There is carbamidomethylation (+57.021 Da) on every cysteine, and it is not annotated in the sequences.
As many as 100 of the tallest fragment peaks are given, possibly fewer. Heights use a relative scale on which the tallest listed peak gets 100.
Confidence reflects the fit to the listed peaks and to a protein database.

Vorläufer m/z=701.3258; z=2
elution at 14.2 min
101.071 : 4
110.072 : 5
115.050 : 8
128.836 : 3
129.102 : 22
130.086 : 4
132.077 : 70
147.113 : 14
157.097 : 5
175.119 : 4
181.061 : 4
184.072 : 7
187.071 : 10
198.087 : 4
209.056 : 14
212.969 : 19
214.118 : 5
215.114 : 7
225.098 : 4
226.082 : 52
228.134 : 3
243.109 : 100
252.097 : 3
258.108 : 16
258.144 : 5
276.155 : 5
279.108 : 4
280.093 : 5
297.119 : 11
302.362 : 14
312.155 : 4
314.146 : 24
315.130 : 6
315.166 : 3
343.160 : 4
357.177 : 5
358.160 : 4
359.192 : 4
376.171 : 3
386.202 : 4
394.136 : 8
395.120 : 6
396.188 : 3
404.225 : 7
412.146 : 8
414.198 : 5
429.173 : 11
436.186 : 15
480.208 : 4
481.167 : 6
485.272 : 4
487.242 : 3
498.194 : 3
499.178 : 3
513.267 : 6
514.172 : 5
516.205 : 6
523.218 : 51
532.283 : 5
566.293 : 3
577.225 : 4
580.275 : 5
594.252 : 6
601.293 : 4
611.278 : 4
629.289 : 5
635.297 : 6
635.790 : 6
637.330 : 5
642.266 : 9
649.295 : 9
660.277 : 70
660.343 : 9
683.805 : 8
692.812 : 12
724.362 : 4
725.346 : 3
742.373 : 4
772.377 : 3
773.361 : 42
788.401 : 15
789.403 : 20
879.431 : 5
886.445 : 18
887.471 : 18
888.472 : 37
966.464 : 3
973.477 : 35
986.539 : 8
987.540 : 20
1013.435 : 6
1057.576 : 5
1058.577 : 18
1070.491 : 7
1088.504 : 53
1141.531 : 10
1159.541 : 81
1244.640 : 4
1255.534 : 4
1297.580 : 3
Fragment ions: 243.109 b2, 1159.541 y10, 660.277 y5, 1088.504 y9, 226.082 b2-NH3, 523.218 y4, 773.361 y6, 973.477 y8, 314.146 b3, 129.102 y1-H2O, 886.445 y7, 436.186 y3, 147.113 y1, 692.812 precursor-NH3^2, 429.173 b4, 297.119 b3-NH3, 187.071 internal AD, 1141.531 y10-H2O, 642.266 y5-H2O, 412.146 b4-NH3, 1070.491 y9-H2O, 215.114 a2, 315.130 internal QAD, 635.790 y11-NH3^2, 635.297 y11-H2O^2, 516.205 b5, 629.289 b6, 514.172 internal HSCE, 879.431 b8, 110.072 immonium H, 276.155 y2, 580.275 y10^2, 258.144 y2-H2O, 130.086 y1-NH3, 742.373 b7, 724.362 b7-H2O, 225.098 b2-H2O, 101.071 immonium Q, 601.293 a6, 1255.534 b11, 611.278 b6-H2O, 498.194 b5-H2O, 499.178 b5-NH3, 725.346 b7-NH3, 487.242 y8^2, 966.464 b9
Proposed sequence: NQADSLIHSCEK
Estimated probability: 99%
Theoretical neutral mass: 1400.6354 Da; From protein: Chaperone protein DnaK (dnaK, O32482); Species: Legionella pneumophila; Observed mass: 1400.637 Da; Order not fixed by the main ion series: N1-Q2

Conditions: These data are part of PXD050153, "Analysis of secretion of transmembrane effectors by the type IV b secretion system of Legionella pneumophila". Taxon: Legionella pneumophila. Digestion was done with trypsin. Spectra from Q Exactive, fragmentation method HCD.